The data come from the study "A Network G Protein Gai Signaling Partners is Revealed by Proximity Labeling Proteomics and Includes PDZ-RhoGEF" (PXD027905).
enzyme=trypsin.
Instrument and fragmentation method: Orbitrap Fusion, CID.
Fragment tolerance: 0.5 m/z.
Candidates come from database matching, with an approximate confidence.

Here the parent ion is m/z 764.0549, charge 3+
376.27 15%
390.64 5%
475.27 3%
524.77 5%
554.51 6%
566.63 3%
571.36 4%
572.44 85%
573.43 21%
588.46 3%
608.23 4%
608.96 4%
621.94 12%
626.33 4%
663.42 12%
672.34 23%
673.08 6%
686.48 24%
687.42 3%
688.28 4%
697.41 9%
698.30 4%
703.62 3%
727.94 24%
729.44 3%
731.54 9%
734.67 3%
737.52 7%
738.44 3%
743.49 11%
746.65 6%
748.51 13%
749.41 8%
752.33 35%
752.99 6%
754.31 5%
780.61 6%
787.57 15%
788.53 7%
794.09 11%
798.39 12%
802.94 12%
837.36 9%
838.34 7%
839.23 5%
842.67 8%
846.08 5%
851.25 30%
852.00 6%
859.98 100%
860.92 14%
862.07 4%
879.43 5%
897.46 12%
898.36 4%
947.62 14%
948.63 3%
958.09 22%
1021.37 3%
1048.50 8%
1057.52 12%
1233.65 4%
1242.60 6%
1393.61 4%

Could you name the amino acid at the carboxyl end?
Lysine, written K.

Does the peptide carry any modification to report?
Affirmative: a TMT 6/10/11-plex tag on the N-terminus, carbamidomethylation on C2, carbamidomethylation on C7, carbamidomethylation on C11 and a TMT 6/10/11-plex tag on K16.

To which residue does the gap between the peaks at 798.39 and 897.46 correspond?
It works out to 99.07, which fits valine (V) (residue mass 99.07).

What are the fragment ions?
y1	376.27
y2	475.27
y3	572.44
y4	686.48
y5	787.57
y6	947.62
y7	1048.50
y9	1233.65
y10	1393.61
b3	626.33
b5	798.39
b6	897.46
b7	1057.52
b9	1242.60
b9^2+	621.94
b10^2+	672.34
b11^2+	752.33
b12^2+	802.94
b13^2+	859.98
b15^2+	958.09
y3-18	554.51
b6-18	879.43
b10-18^2+	663.42
b11-18^2+	743.49
b12-18^2+	794.09
b4 or y10^2+	697.41
y3 isotope	573.43
y4 isotope	687.42
b6 isotope	898.36
y6 isotope	948.63

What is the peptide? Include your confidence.
(+229.16)-HC(+57.02)VATVC(+57.02)GQTC(+57.02)TNPVK(+229.16)
Assignment confidence: 0.99

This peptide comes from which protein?
Cysteine-rich motor neuron 1 protein (CRIM1, Q9NZV1), residues 432 to 447.

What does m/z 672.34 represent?
What appears at m/z 672.34 is b10^2+, namely the first 10 residues (HCVATVCGQT), charge 2+.